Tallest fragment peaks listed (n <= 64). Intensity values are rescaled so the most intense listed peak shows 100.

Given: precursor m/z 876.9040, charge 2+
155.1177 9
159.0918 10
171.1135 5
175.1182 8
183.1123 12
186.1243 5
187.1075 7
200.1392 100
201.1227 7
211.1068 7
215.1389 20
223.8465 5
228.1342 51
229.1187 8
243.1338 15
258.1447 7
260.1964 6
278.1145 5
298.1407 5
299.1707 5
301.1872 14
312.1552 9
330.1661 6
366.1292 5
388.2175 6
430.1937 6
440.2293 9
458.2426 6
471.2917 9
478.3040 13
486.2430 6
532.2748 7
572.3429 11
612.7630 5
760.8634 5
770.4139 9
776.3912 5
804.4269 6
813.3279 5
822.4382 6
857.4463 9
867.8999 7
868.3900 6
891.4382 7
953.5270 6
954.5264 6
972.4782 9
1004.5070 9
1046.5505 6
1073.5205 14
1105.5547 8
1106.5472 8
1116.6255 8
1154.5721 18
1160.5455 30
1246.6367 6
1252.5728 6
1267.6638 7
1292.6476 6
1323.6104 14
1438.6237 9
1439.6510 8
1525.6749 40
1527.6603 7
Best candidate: NISDYSTDSYEFALK
Estimated confidence: very high
Elemental formula: C78H113N17O29; Precursor error: +2.5 ppm; Intensity explained: 51%; Protein: Aminotransferase (AspC family) (aspC3, O66737); Location: 309-323; Order not fixed by the main ion series: N1-I2, Y10-E11, F12-A13, L14-K15
Peak assignments:
ion	m/z
internal IS-H2O	183.1123
a2	200.1392
internal IS	201.1227
b2-NH3	211.1068
b2	228.1342
y2	260.1964
b3-NH3	298.1407
internal SDY	366.1292
b4	430.1937
y4	478.3040
y6	770.4139
y7	857.4463
precursor-H2O++	867.8999
precursor-NH3++	868.3900
y8	972.4782
y9	1073.5205
y10	1160.5455
y11	1323.6104
y12	1438.6237
y13	1525.6749

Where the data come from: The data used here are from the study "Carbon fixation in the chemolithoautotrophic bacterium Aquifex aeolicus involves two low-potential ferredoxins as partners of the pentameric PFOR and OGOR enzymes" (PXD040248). Source species: Aquifex aeolicus. The sample: strain: VF5; material: cells; medium: SME mineral medium with thiosulfate under H2/CO2; time: late exponential phase; extract: total protein extract (5% SDS), S-Trap digestion. The enzyme used for digestion was trypsin. Fragmentation by HCD; spectra measured on Q Exactive.